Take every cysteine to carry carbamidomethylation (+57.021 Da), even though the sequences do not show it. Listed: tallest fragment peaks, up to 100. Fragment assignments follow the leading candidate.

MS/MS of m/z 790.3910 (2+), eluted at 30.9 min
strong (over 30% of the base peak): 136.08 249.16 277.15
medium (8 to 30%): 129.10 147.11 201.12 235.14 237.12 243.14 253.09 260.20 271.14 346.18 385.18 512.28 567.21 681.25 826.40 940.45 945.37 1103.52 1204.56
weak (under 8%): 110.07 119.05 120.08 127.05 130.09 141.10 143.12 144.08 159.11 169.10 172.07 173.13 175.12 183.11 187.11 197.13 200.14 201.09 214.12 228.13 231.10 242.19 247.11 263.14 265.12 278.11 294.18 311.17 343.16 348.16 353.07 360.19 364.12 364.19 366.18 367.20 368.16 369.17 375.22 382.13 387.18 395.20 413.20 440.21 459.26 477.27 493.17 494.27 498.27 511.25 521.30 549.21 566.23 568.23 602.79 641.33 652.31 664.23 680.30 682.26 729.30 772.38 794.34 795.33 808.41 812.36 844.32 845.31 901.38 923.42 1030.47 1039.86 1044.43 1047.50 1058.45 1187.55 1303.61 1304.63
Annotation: 147.11 y1 | 260.20 y2 | 375.22 y3 | 512.28 y4 | 641.33 y5 | 826.40 y7 | 940.45 y8 | 1103.52 y9 | 1204.56 y10 | 602.79 y10^2 | 1303.61 y11 | 652.31 y11^2 | 277.15 b2 | 477.27 b4 | 129.10 y1-18 | 130.09 y1-17 | 242.19 y2-18 | 494.27 y4-18 | 808.41 y7-18 | 923.42 y8-17 | 459.26 b4-18 | 1187.55 b10-18 | 249.16 a2 | 144.08 internal NG-28 | 172.07 internal NG | 173.13 internal VT-28 | 183.11 internal VT-18 | 201.12 internal VT | 235.14 internal YV-28 | 237.12 internal TY-28 | 247.11 internal TY-18 | 253.09 internal HD | 263.14 internal YV | 265.12 internal TY | 278.11 internal YN | 346.18 internal YVT-18 | 364.12 internal EHD-18 | 364.19 internal YVT | 366.18 internal HDI | 382.13 internal EHD | 110.07 imm H | 136.08 imm Y
First choice: LYVTYNGQEHDIK (99%)
Chemical formula: C71H106N18O23
Mass error: -0.2 ppm
Share of listed intensity explained: 69%
Cleavages seen: 10 of 12
Measured neutral mass: 1578.767 Da
Termini: one end was not made by the enzyme
Residues the ladder does not order: L1-Y2, G7-Q8

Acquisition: The digestion used trypsin. Acquired with HCD fragmentation.